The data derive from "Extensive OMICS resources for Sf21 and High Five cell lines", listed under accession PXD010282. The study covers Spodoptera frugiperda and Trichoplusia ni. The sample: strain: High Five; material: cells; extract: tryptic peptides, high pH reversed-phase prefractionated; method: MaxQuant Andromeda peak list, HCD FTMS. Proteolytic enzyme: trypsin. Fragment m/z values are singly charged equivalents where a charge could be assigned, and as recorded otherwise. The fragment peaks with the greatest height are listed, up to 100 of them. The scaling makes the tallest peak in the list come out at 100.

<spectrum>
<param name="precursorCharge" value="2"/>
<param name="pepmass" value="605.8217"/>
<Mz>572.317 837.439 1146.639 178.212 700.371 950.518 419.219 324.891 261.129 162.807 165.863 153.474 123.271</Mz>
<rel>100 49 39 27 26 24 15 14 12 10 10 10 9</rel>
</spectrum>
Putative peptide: IM(+15.99)IHQPSGGVR (probable)
Mods: oxidation on M2
Molecular formula: C51H87N17O15S
Monoisotopic mass: 1209.6288 Da
Intensity explained: 66%
Backbone bonds with an ion: 4 of 10
Measured neutral mass: 1209.629 Da
Stretches of unproven order: I1-M2, P6-R11
Ions assigned: {"261.13": "b(2)", "419.22": "y(8) 2+", "572.32": "y(6)", "700.37": "y(7)", "837.44": "y(8)", "950.52": "y(9)"}